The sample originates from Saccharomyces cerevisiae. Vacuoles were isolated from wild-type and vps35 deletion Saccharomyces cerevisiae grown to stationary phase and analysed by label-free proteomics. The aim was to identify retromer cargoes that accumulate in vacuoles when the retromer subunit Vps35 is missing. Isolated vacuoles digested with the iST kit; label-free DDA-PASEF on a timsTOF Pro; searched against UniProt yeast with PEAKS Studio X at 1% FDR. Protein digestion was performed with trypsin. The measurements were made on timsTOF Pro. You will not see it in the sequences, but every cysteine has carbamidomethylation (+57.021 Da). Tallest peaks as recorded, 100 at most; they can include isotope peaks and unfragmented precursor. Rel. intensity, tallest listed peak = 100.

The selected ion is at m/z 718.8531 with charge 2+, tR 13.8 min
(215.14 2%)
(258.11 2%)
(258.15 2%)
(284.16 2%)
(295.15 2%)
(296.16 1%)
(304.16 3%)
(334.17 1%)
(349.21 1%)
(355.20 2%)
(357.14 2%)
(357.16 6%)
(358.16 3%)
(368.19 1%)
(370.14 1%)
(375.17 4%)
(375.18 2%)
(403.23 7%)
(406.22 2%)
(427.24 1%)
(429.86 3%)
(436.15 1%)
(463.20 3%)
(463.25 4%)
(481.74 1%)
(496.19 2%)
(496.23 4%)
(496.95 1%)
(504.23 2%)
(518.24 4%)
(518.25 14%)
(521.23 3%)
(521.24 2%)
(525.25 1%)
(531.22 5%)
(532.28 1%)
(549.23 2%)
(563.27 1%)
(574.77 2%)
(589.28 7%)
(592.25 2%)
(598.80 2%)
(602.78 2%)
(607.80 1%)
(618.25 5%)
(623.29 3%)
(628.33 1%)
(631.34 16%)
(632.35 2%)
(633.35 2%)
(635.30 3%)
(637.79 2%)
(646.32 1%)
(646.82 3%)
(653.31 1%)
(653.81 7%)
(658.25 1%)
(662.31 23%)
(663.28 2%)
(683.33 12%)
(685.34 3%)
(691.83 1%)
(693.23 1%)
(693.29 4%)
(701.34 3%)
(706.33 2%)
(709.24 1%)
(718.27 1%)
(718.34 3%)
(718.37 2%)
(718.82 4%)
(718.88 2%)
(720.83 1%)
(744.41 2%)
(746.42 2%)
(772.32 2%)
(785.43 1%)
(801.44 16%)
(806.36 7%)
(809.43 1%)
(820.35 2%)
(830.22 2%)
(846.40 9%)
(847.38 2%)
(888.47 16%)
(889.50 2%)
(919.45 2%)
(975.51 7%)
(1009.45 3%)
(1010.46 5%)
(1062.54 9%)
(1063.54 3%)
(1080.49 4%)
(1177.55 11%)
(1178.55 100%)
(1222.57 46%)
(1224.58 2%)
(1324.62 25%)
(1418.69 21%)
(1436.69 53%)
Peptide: ITCSSSGIIDVER, probability 99%
Mass error: -4.2 ppm
Matched intensity: 45%
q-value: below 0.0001
Neutral mass: 1435.692 Da
Residues the ladder does not order: E12-R13
Peak annotations:
- y2, 304.16
- y3, 403.23
- y4, 518.25
- y5, 631.34
- y6, 744.41
- y7, 801.44
- y8, 888.47
- y9, 975.51
- y10, 1062.54
- y11, 1222.57
- y12^2, 662.31
- b2, 215.14
- b3, 375.17
- b5, 549.23
- b7, 693.29
- b8, 806.36
- b9, 919.45
- y11-H2O^2, 602.78
- y12-H2O^2, 653.31
- y12-NH3^2, 653.81
- b3-H2O, 357.16
- b5-H2O, 531.22
- b6-H2O, 618.25
- precursor, 1436.69
- int TCSS, 436.15
- b3-H2O 13C, 358.16
- y10 13C, 1063.54